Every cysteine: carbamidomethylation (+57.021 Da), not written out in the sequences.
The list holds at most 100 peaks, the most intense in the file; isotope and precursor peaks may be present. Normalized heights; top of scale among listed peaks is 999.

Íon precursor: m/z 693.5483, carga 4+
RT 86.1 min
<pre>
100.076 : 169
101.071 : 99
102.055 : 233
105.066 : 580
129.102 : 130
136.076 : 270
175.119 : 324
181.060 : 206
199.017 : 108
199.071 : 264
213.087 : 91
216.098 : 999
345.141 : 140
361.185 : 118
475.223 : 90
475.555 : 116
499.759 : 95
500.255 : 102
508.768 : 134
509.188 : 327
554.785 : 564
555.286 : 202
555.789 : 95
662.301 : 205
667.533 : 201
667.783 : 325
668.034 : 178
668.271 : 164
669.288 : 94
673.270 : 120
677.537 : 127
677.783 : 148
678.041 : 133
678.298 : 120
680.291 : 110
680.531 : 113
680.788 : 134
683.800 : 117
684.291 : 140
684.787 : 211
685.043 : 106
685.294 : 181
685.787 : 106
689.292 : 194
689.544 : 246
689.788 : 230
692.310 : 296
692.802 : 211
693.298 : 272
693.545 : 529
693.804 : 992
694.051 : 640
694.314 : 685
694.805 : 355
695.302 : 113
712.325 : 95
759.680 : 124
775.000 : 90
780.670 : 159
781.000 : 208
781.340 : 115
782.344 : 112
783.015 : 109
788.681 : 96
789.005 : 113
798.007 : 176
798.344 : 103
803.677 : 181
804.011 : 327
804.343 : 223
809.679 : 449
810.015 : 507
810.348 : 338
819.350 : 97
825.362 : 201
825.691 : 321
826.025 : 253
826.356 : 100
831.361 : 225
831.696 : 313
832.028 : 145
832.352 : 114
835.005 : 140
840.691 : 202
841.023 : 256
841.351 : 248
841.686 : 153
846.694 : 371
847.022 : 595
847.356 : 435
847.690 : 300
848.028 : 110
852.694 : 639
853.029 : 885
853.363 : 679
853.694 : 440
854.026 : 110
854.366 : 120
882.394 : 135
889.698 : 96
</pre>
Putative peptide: SQESGYYDRM(+15.99)DYEDDRLRDGER (confidence 90%)
Taxon: Homo sapiens
Peaks accounted for:
175.119	y1
361.185	y3
508.768	y8^2
712.325	y11^2
475.223	y11^3
780.670	y18^3
809.679	y19^3
852.694	y20^3
216.098	b2
345.141	b3
499.759	y8-18^2
500.255	y8-17^2
199.071	b2-17
689.292	precursor-17^4
693.545	precursor^4
101.071	immonium Q
102.055	immonium E
136.076	immonium Y
475.555	y11^3 iso1
689.544	precursor-17^4 iso1
781.000	y18^3 iso1
781.340	y18^3 iso2
810.015	y19^3 iso1
810.348	y19^3 iso2
853.029	y20^3 iso1
853.363	y20^3 iso2
853.694	y20^3 iso3

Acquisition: The sample derives from Homo sapiens. Conditions of this sample: material: breast tumour tissue (FFPE) spiked with super-SILAC mix. Proteins were digested with trypsin. Fragmentation mode: HCD.